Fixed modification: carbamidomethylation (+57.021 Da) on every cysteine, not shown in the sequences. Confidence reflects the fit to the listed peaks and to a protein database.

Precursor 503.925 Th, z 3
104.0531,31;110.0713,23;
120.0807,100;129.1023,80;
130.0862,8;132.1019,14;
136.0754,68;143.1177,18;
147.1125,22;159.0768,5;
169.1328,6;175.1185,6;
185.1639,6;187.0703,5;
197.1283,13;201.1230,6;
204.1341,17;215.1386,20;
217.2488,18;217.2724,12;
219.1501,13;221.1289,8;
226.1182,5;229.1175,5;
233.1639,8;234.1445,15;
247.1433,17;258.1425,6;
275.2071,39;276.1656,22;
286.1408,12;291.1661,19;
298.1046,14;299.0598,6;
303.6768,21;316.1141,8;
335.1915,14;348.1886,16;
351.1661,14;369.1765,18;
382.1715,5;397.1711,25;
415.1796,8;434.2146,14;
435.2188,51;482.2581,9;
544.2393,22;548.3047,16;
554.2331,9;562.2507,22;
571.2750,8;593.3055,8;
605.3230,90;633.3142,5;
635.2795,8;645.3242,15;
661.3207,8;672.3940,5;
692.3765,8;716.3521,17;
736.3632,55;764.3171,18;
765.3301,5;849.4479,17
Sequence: EGEVFVIMGLSGSGK (confidence 0.99)
PTMs: none
Molecular formula: C66H108N16O22S
Theoretical neutral mass: 1508.7545 Da
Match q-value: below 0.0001
Organism: Streptococcus mutans
Observed mass: 1508.753 Da
Residues whose order the peaks leave open: E1-G2
Fragment annotation:
y1	147.1125
y2	204.1341
y3	291.1661
y4	348.1886
y5	435.2188
y6	548.3047
y7	605.3230
y8	736.3632
y9	849.4479
b2	187.0703
b3	316.1141
b4	415.1796
b5	562.2507
b6	661.3207
y1-H2O	129.1023
y1-NH3	130.0862
b3-H2O	298.1046
b4-H2O	397.1711
b5-H2O	544.2393
a2	159.0768
internal-LS	201.1230
internal-VF-CO	219.1501
internal-EV	229.1175
internal-VF	247.1433
internal-GLS	258.1425
internal-GEV	286.1408
Imm-M	104.0531
Imm-F	120.0807

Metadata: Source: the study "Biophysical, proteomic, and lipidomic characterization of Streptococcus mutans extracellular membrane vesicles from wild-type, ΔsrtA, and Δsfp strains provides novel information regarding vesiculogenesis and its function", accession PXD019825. Sample species: Streptococcus mutans serotype C. Sample conditions: material: cytoplasmic membrane; medium: Terleckyj defined medium; genotype: wild type. Digest: trypsin. The mass spectrometer was Q Exactive HF.